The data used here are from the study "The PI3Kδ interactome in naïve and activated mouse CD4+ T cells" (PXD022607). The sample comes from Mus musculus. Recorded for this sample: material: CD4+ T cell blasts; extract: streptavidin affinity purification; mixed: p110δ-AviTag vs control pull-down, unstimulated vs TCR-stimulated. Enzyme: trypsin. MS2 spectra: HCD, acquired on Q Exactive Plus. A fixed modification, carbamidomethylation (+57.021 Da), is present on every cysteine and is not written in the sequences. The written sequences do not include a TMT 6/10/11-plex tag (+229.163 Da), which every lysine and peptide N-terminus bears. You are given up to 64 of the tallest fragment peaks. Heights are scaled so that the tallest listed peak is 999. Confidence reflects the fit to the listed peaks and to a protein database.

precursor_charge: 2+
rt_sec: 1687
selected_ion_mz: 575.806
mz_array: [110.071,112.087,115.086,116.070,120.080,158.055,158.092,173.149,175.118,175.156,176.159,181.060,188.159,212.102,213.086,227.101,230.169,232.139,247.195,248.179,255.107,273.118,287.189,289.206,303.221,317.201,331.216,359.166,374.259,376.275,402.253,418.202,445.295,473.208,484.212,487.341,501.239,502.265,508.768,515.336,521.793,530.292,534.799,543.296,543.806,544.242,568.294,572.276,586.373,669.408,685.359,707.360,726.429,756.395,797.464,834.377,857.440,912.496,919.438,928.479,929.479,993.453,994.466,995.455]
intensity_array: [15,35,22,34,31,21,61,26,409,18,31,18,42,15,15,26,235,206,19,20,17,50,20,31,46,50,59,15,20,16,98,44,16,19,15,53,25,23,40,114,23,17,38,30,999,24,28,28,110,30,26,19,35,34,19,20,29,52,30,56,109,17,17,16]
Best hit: TALAM(ox)GADR (very strong, 99%)
Modified residues: oxidation on M5
Molecular formula: C44[13C]4H84N13[15N]O16S
Monoisotopic mass: 1149.6015 Da
Matched intensity: 67%
Backbone bonds with an ion: 6 of 8
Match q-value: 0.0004
Neutral mass: 1149.597 Da
Order taken from the database: G6-D8
Peak labels:
112.087 immonium R-NH3
158.092 y1-NH3
175.118 y1
230.169 cleaved tag
273.118 y2-NH3
303.221 a1
331.216 b1
374.259 a2
402.253 b2
418.202 y4
487.341 a3
501.239 y5-CH4SO
515.336 b3
543.806 p-CH4SO(2+)
572.276 y6-CH4SO
586.373 b4
669.408 b5-CH4SO
685.359 y7-CH4SO
726.429 b6-CH4SO
756.395 y8-CH4SO
797.464 b7-CH4SO
912.496 b8-CH4SO